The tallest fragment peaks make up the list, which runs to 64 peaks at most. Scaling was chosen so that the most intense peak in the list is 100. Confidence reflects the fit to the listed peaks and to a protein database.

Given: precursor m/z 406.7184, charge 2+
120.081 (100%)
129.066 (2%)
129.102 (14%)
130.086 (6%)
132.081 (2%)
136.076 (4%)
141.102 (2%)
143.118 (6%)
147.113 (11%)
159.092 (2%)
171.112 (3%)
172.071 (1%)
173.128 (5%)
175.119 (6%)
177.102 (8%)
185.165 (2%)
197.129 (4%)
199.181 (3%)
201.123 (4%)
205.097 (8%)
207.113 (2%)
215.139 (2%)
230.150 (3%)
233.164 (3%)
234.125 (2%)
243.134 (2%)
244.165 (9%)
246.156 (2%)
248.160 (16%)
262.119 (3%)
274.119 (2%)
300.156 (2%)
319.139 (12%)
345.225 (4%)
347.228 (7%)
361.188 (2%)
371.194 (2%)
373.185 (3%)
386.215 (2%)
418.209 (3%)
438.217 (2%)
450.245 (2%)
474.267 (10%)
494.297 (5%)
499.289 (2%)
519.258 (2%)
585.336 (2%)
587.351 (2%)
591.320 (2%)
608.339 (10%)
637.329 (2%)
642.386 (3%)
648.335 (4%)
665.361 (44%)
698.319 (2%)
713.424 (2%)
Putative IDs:
#1 FGNFVTK (99%)
Modifications: none | Formula: C39H57N9O10 | Theoretical neutral mass: 811.4228 Da | Precursor mass error: -0.7 ppm | Matched intensity: 73% | Bond coverage: 6 of 6 | Observed mass: 811.422 Da
Matched peaks:
120.081,imm F
129.102,y1-H2O
130.086,y1-NH3
147.113,y1
172.071,internal GN
173.128,internal VT-CO
177.102,a2
201.123,internal VT
205.097,b2
230.150,y2-H2O
234.125,internal NF-CO
248.160,y2
262.119,internal NF
319.139,b3
347.228,y3
361.188,internal NFV
418.209,internal GNFV
494.297,y4
608.339,y5
648.335,y6-NH3
665.361,y6

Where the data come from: The sample was digested using trypsin. The method of fragmentation was HCD.